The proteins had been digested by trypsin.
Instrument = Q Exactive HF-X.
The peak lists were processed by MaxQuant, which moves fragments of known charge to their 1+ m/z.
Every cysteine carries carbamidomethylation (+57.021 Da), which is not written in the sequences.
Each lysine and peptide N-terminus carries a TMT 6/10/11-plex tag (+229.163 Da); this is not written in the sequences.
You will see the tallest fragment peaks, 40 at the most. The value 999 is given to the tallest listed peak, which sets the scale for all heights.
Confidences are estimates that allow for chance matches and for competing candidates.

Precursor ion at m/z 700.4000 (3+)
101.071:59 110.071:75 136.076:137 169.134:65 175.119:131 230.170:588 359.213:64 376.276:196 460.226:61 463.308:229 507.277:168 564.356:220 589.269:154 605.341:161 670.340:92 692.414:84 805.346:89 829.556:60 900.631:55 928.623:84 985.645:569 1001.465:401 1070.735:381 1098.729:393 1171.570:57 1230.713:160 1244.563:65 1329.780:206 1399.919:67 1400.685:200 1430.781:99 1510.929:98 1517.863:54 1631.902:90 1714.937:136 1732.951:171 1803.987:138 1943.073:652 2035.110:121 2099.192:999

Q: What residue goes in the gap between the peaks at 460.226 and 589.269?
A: Gap of 129.043 observed, consistent with residue mass 129.043 for glutamate (E).

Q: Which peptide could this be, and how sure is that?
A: ELKVGIPVTDENGNR
Conf.: very high, 99%

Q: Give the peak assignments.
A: precursor+ (2099.192), tag ion (230.170), b5+ (985.645), y9+ (1001.465), b6+ (1098.729), a6+ (1070.735), y5+ (589.269), y1+ (175.119), b10+ (1510.929), y7+ (805.346), b4+ (928.623), b1+ (359.213), y4+ (460.226), b3+ (829.556), y11+ (1171.570), a4+ (900.631)

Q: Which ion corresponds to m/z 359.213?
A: m/z 359.213 is due to b1+, that is, the first residue (E), charge 1+.

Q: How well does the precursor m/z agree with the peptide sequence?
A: Referenced to the computed m/z of 700.4002, the error is -0.3 ppm.